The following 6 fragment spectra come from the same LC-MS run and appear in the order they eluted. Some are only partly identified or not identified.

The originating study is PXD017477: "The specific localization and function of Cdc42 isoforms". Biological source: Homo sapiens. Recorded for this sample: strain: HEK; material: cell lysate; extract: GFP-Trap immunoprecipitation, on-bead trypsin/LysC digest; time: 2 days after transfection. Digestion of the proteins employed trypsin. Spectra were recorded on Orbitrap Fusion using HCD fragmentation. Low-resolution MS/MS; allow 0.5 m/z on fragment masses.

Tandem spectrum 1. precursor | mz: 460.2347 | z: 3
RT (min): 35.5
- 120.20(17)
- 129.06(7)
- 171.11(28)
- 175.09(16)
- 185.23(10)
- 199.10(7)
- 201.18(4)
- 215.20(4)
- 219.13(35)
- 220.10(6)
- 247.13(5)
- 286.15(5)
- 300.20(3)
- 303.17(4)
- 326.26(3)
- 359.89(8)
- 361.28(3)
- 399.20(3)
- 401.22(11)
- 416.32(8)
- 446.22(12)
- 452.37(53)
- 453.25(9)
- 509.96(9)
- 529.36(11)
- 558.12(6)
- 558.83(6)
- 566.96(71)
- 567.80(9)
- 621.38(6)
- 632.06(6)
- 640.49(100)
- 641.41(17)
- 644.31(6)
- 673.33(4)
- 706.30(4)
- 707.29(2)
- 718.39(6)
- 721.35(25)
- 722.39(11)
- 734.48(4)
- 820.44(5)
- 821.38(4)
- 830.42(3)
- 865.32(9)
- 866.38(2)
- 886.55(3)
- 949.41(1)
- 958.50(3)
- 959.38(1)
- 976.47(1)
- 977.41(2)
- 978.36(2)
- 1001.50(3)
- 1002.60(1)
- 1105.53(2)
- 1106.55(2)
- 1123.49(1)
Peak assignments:
175.09 y(1) +R
303.17 y(2) +Q
416.32 y(3) +I
529.36 y(4) +I
644.31 y(5) +D
401.22 y(6)^2+ +R
452.37 y(7)^2+ +C
509.96 y(8)^2+ +D
566.96 y(9)^2+ +N
640.49 y(10)^2+ +F
247.13 b(2) +VF
361.28 b(3) +N
286.15 y(2)-NH3
399.20 y(3)-NH3
1001.50 y(8)-NH3
219.13 a(2)
120.20 F immonium
1002.60 y(8)-NH3 isotope
Shortlist: {"VFNDCRDIIQR": 0.90}

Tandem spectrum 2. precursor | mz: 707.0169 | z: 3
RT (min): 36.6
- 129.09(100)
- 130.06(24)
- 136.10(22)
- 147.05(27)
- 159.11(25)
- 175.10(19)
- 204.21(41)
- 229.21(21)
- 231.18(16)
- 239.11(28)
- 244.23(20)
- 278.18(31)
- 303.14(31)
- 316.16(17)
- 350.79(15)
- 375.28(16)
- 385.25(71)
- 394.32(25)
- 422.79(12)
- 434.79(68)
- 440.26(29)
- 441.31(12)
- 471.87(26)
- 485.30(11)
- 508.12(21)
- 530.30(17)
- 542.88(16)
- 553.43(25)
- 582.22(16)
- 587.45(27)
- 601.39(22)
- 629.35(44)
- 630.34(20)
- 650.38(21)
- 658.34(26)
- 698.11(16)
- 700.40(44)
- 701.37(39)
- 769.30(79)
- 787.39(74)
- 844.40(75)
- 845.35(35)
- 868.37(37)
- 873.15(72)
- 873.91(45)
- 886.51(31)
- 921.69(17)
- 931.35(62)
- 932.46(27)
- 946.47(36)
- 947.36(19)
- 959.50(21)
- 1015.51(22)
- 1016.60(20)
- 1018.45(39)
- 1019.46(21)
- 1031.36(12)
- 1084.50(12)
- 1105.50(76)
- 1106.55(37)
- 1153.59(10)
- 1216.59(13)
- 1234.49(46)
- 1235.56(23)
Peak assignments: none made
Shortlist: unknown

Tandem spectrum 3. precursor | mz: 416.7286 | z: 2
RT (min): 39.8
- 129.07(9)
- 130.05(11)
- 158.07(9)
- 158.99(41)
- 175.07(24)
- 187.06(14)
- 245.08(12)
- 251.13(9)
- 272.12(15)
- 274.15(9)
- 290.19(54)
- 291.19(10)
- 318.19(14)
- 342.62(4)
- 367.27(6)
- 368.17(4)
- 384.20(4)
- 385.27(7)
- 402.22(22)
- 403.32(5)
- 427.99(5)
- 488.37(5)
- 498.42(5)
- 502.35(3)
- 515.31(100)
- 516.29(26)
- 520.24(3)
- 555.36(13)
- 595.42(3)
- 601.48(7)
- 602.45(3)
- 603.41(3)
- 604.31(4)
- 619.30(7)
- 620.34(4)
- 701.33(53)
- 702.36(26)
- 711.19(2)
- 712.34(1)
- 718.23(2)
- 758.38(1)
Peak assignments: none made
Shortlist: no peptide assigned

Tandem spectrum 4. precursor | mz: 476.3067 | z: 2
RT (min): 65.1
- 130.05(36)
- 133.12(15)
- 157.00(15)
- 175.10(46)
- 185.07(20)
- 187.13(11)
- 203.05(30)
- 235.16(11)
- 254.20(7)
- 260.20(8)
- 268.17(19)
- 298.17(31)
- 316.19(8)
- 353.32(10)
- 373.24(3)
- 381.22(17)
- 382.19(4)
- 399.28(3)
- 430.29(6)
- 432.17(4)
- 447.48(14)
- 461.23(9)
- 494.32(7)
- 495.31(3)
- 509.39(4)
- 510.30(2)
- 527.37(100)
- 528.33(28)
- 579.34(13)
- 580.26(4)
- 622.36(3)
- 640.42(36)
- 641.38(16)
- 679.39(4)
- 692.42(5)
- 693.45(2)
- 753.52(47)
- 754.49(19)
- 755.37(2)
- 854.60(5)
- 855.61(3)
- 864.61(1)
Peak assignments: none made
Shortlist: none found

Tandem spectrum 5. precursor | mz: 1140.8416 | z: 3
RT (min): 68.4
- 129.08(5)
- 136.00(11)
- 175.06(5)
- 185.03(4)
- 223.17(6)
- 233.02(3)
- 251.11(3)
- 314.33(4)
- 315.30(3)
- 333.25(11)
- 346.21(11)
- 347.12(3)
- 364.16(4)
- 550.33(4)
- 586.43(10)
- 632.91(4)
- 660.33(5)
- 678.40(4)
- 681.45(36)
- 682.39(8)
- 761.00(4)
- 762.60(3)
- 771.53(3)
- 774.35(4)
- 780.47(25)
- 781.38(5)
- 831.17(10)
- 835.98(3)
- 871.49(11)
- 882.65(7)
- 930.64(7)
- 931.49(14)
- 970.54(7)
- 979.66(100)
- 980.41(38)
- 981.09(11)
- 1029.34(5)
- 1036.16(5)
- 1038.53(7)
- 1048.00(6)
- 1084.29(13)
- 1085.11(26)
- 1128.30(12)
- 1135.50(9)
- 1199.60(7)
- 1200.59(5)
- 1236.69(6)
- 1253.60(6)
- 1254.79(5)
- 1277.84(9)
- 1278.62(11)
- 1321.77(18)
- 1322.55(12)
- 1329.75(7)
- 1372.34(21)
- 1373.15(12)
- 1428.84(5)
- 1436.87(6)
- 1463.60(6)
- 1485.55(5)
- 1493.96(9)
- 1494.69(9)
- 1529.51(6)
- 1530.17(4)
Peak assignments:
175.06 y(1) +R
333.25 y(3) +SA
632.91 y(11)^2+
681.45 y(12)^2+ +P
780.47 y(14)^2+ +PT
831.17 y(15)^2+ +T
882.65 y(16)^2+ +C
979.66 y(18)^2+ +PP
1036.16 y(19)^2+ +L
1084.29 y(20)^2+ +P
1128.30 y(21)^2+ +S
1277.84 y(24)^2+ +GDQ
1321.77 y(25)^2+ +S
1372.34 y(26)^2+ +T
1493.96 y(28)^2+ +DQ
1529.51 y(29)^2+ +A
251.11 b(2) +YS
364.16 b(3) +L
550.33 b(5) +AD
678.40 b(6) +Q
1038.53 b(10)
1253.60 b(12) +QS
1463.60 b(14) +PL
980.41 b(19)^2+
970.54 y(18)-H2O^2+
233.02 b(2)-H2O
346.21 b(3)-H2O
660.33 b(6)-H2O
223.17 a(2)
136.00 Y immonium
1254.79 b(12) isotope
Shortlist: {"YSLADQTSGDQSPLPPCTPTPPCAEMREDSAR": 0.90}
Source protein: Tyrosine-protein phosphatase non-receptor type 11 (PTPN11, Q06124)

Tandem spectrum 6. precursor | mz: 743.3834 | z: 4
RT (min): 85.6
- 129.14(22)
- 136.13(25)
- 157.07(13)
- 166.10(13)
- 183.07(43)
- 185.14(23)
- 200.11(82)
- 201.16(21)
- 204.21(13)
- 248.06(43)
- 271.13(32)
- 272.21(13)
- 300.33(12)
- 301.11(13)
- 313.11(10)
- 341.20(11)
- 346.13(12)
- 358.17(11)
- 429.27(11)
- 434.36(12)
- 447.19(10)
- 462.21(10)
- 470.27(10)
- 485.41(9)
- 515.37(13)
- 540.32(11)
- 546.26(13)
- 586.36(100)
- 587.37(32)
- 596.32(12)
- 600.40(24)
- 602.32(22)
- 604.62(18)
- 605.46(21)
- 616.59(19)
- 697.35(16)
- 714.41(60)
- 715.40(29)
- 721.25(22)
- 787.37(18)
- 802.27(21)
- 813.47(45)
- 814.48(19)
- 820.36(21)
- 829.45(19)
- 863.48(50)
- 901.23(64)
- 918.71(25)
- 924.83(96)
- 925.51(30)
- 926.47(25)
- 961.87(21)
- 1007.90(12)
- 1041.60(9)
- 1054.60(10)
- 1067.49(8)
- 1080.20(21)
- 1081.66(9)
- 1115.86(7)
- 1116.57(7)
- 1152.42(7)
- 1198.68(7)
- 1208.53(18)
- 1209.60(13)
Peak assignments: none made
Shortlist: unknown